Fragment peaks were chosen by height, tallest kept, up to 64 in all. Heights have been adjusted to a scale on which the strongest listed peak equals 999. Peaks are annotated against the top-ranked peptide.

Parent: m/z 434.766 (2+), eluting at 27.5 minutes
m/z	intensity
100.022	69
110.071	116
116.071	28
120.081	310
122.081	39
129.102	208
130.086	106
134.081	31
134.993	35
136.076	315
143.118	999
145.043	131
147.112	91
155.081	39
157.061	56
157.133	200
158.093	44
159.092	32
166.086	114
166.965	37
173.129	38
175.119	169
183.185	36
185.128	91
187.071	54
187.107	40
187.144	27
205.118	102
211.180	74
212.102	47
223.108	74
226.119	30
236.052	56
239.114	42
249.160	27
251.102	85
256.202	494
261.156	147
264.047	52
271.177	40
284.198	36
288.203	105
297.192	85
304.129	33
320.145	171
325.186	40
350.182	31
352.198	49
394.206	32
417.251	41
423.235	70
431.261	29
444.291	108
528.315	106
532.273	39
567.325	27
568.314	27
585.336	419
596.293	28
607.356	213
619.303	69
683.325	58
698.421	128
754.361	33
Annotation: y1 +K (147.112) | y2 +N (261.156) | y4 +GL (431.261) | y5 +P (528.315) | y6 +G (585.336) | y7 +L (698.421) | b2 +[Carbamidomethyl]-LL (284.198) | y1-H2O (129.102) | y1-NH3 (130.086) | y6-NH3 (568.314) | a1 (143.118) | a2 (256.202) | int GPG (212.102) | int LGPG (325.186)
Best candidate: [Carbamidomethyl]-LLGPGLNK
Conf.: 45%
Also possible: [Carbamidomethyl]-ILGPGLNK (45%); anything else (10%)
Neutral mass: 867.517 Da

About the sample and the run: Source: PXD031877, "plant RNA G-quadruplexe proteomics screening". Species of origin: Arabidopsis thaliana. Sample details: material: 7-day-old seedling lysate. The proteins had been digested by trypsin. Data were collected on Q Exactive HF-X.